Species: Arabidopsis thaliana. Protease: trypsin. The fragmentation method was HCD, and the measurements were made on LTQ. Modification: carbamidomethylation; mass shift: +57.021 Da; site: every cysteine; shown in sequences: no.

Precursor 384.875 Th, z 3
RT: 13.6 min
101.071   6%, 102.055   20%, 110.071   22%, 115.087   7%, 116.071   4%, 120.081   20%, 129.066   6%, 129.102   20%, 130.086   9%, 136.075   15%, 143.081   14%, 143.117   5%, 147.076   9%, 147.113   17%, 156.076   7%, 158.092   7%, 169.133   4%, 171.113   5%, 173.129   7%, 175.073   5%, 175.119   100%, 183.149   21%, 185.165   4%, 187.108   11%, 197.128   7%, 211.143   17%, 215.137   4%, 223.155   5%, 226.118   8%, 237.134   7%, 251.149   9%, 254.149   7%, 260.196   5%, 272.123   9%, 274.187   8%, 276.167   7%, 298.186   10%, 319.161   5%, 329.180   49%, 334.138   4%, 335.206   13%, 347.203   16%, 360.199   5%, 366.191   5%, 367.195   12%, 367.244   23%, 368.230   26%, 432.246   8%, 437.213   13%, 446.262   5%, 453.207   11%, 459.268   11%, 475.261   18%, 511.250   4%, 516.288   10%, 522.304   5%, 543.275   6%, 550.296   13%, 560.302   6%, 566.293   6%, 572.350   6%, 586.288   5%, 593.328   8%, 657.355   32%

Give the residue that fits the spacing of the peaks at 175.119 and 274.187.
The step is 99.068; valine (V) has residue mass 99.068 and matches it.

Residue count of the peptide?
Residue count: 10.

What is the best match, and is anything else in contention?
1. HVTDLANQVR [99%]

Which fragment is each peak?
y1 (175.119), y2 (274.187), y4 (516.288), b2 (237.134), b4 (453.207), b5 (566.293), y1-NH3 (158.092), imm. Q (101.071), imm. H (110.071)

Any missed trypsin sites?
No missed sites.

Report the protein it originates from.
Gamma-glutamylcyclotransferase 2-3 (GGCT2;3, Q84QC1), residues 169 to 178; number of other genes with the same peptide: 2.

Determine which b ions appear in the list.
b2, b4 and b5.

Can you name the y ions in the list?
y1, y2 and y4.